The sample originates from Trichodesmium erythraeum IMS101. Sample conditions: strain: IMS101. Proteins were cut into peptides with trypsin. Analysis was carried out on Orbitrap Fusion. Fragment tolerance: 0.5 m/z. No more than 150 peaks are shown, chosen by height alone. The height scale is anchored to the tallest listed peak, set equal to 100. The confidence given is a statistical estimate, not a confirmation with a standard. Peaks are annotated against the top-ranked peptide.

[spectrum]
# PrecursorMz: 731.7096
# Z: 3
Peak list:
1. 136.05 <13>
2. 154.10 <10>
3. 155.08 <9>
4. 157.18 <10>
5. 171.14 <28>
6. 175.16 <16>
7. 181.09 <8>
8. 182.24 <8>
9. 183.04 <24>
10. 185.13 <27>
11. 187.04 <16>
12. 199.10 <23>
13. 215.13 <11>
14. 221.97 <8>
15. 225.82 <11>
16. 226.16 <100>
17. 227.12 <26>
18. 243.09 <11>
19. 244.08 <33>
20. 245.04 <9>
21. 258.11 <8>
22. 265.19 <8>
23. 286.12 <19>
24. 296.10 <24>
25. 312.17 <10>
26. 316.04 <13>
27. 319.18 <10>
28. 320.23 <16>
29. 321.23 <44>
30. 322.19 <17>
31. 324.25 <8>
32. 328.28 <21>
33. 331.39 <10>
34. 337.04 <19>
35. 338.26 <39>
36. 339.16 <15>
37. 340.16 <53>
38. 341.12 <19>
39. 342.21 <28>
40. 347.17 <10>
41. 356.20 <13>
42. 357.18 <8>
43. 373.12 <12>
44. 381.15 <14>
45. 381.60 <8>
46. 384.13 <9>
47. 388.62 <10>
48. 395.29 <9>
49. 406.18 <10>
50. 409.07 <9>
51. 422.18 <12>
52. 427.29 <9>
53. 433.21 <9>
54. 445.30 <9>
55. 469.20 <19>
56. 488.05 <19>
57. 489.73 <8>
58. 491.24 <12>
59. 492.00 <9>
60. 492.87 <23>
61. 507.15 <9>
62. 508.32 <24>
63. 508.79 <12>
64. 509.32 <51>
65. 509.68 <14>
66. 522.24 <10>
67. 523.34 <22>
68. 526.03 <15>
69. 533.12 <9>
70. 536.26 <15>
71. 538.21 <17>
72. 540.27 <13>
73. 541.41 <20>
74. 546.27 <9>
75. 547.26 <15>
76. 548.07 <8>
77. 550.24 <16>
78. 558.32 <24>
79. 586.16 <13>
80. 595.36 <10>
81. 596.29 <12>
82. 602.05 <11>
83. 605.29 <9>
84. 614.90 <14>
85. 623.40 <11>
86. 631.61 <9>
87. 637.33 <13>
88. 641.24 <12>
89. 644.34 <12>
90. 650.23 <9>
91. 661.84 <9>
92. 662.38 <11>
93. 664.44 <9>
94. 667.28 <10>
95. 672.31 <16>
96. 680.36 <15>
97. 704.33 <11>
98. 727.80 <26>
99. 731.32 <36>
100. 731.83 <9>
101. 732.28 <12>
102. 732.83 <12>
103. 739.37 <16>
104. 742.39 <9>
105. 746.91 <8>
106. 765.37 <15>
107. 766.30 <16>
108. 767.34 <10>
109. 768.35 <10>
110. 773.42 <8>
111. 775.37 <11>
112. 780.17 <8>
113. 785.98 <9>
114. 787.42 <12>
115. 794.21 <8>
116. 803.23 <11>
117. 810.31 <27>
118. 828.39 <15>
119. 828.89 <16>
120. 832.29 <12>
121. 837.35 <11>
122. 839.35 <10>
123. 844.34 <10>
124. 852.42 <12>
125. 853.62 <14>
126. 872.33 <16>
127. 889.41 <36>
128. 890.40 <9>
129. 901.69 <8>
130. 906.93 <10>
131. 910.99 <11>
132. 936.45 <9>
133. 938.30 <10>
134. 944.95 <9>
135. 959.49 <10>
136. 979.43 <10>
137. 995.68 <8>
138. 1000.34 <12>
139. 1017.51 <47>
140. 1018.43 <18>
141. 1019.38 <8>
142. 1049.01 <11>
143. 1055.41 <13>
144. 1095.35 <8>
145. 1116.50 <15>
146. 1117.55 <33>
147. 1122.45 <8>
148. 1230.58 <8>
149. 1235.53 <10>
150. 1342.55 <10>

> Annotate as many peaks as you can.
175.16: y1; 199.10: b2; 296.10: b3; 409.07: b4; 509.32: y8(2+); 538.21: b5; 547.26: y4; 662.38: y5; 672.31: y11(2+); 775.37: y6; 828.39: y14(2+); 889.41: y7; 890.40: y7 isotope; 1017.51: y8; 1018.43: y8 isotope; 1116.50: y9

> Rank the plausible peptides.
[-17.0265]-QSPLEALQNLVQNLDEKDR
Conf.: 99%

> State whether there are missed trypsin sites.
The number of missed sites is 1: after K17.

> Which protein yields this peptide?
FIST C-domain domain-containing protein (Tery_3390, Q10Z33), residues 244 to 262.